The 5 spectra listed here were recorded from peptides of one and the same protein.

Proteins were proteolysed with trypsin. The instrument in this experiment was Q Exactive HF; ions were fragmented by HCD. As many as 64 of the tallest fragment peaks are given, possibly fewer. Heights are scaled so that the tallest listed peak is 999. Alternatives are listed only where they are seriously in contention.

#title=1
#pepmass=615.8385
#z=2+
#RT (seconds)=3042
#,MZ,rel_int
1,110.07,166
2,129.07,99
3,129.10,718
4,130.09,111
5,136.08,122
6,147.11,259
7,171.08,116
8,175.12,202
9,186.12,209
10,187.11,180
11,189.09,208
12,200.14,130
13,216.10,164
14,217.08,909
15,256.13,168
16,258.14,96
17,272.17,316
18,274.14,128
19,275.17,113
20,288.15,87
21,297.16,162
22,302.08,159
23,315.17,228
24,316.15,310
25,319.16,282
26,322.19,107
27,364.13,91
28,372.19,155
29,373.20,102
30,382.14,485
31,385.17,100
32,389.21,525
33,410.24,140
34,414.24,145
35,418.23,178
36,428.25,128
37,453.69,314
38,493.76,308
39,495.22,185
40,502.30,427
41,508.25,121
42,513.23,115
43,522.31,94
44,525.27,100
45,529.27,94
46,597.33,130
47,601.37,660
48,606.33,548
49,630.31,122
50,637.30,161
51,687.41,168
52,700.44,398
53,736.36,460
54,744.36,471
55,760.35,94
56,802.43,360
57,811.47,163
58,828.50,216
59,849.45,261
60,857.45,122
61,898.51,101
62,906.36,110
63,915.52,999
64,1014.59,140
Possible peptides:
* TDVSQVVINQK	firm
Peak annotations: 129.10 (y1-H2O), 130.09 (y1-NH3), 147.11 (y1), 187.11 (internal VS), 189.09 (a2), 216.10 (internal SQ), 217.08 (b2), 258.14 (y2-NH3), 275.17 (y2), 288.15 (a3), 297.16 (internal VSQ-H2O), 315.17 (internal VSQ), 316.15 (b3), 372.19 (y3-NH3), 385.17 (b4-H2O), 389.21 (y3), 414.24 (internal VSQV), 502.30 (y4), 513.23 (b5-H2O), 601.37 (y5), 630.31 (b6), 700.44 (y6), 811.47 (y7-NH3), 828.50 (y7), 898.51 (y8-NH3), 915.52 (y8), 1014.59 (y9)

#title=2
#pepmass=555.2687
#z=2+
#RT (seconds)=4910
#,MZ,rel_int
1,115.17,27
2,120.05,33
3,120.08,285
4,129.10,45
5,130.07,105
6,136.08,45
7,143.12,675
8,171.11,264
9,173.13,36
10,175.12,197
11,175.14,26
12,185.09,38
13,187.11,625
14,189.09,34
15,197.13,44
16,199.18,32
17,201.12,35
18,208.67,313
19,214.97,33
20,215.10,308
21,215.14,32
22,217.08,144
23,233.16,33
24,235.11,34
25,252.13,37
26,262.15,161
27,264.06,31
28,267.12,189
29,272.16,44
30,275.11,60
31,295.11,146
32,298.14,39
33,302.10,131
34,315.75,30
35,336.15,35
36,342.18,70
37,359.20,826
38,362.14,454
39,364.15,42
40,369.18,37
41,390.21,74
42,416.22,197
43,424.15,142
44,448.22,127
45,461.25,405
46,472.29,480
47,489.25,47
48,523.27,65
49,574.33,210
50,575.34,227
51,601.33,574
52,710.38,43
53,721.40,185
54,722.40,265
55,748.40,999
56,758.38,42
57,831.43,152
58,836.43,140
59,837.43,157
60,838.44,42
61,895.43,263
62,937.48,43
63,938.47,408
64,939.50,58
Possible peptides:
* DVM(+15.99)FEIPSR	firm
Peak annotations: 120.08 (imm(F)), 175.12 (y1), 185.09 (internal PS), 187.11 (a2), 215.10 (b2), 262.15 (y2), 267.12 (internal M(+15.99)F-CO), 295.11 (internal M(+15.99)F), 298.14 (b3-CH4SO), 342.18 (y3-NH3), 359.20 (y3), 362.14 (b3), 416.22 (y7-CH4SO²⁺), 424.15 (internal M(+15.99)FE), 448.22 (y7²⁺), 472.29 (y4), 523.27 (precursor-CH4SO²⁺), 601.33 (y5), 748.40 (y6), 831.43 (y7-CH4SO), 895.43 (y7)
Likely interfering peptide: GITDFLAQSR (2+), giving 171.11 (b2), 272.16 (b3), 390.21 (y3), 461.25 (y4), 574.33 (y5), 721.40 (y6), 836.43 (y7)

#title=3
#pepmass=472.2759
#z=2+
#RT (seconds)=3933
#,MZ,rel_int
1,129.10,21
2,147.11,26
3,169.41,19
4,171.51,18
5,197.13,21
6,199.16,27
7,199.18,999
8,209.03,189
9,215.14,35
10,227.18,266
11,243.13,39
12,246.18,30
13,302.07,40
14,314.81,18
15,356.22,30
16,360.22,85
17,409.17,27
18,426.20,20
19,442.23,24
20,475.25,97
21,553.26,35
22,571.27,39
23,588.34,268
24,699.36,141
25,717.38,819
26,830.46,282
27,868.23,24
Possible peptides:
* LLELDNVK	firm
Peak annotations: 129.10 (y1-H2O), 147.11 (y1), 199.18 (a2), 215.14 (internal LE-CO), 227.18 (b2), 243.13 (internal LE), 246.18 (y2), 356.22 (b3), 360.22 (y3), 475.25 (y4), 588.34 (y5), 699.36 (y6-H2O), 717.38 (y6), 830.46 (y7)

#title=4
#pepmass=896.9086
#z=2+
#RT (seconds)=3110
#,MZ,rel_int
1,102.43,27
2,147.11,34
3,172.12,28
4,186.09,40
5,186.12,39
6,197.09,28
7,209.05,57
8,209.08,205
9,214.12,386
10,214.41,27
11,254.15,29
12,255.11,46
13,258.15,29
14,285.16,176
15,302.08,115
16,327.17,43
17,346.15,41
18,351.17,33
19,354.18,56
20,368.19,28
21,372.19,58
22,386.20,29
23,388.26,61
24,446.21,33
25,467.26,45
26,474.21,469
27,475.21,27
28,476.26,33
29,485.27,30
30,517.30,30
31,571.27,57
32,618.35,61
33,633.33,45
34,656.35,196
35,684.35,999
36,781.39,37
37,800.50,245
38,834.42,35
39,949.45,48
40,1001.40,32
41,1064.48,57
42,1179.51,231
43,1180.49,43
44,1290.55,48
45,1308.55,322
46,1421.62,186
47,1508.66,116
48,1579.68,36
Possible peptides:
* VNASLEDDDSETELQK	firm
Peak annotations: 147.11 (y1), 186.09 (internal NA), 186.12 (a2), 197.09 (b2-NH3), 214.12 (b2), 258.15 (y2-NH3), 285.16 (b3), 354.18 (b4-H2O), 372.19 (b4), 386.20 (internal NASL), 388.26 (y3), 467.26 (b5-H2O), 485.27 (b5), 517.30 (y4), 618.35 (y5), 834.42 (y7), 949.45 (y8), 1064.48 (y9), 1179.51 (y10), 1290.55 (y11-H2O), 1308.55 (y11), 1421.62 (y12), 1508.66 (y13), 1579.68 (y14)

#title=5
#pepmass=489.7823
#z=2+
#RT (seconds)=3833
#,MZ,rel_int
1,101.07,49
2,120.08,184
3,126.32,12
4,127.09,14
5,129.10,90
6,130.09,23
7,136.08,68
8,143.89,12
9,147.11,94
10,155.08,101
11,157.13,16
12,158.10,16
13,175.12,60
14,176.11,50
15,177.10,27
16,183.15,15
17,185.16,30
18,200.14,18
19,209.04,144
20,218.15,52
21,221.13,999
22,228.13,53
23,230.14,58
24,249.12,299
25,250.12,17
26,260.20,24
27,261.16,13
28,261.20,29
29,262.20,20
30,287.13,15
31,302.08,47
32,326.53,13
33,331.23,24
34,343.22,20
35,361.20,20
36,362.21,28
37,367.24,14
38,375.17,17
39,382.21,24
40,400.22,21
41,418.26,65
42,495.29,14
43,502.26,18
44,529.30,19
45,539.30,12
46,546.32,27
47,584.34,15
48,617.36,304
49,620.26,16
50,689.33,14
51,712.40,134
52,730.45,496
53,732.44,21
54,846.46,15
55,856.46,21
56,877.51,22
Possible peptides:
* TFLAQSLAK	firm
Peak annotations: 101.07 (imm(Q)), 120.08 (imm(F)), 129.10 (y1-H2O), 130.09 (y1-NH3), 147.11 (y1), 200.14 (y2-H2O), 218.15 (y2), 221.13 (a2), 249.12 (b2), 261.16 (internal FL), 287.13 (internal AQS), 331.23 (y3), 362.21 (b3), 400.22 (internal LAQS), 418.26 (y4), 529.30 (y5-NH3), 546.32 (y5), 617.36 (y6), 730.45 (y7), 877.51 (y8)

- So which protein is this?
  ATP-dependent Clp protease ATP-binding subunit ClpX (clpX, A0A3Q8CM39, Liquorilactobacillus hordei).

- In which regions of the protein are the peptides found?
  VNASLEDDDSETELQK (96-111), TFLAQSLAK (125-133), LLELDNVK (336-343), DVMFEIPSR (378-386), TDVSQVVINQK (387-397).

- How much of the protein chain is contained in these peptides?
  The protein has 415 residues and they cover 53 of them (13%).